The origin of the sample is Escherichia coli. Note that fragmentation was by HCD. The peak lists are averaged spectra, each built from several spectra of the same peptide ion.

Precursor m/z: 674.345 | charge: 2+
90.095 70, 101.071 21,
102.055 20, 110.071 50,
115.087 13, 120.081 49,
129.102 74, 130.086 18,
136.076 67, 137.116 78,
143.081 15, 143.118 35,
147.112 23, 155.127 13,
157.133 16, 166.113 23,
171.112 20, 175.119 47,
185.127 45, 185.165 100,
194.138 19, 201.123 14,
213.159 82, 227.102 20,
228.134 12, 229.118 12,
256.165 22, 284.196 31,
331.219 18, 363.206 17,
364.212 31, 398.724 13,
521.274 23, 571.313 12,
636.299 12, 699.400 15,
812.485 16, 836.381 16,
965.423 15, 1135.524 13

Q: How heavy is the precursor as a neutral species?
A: 1346.675 Da, the result of (m/z minus 1.00728) times 2.

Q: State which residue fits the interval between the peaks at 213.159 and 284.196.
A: Taking the difference yields 71.037, in agreement with alanine (A), residue mass 71.037.

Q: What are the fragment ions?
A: y1 147.11 | y3 363.21 | y5 521.27 | y6 636.30 | y8 836.38 | y9 965.42 | y11 1135.52 | b2 213.16 | b3 284.20 | y1-H2O 129.10 | y1-NH3 130.09 | a2 185.17 | Imm-E 102.06

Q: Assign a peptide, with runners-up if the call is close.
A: VIAVEAEDSACLK
Posterior probability: 99%

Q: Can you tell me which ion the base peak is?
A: The identity of the m/z 185.165 peak is a2: the first 2 residues (VI), charge 1+, minus CO.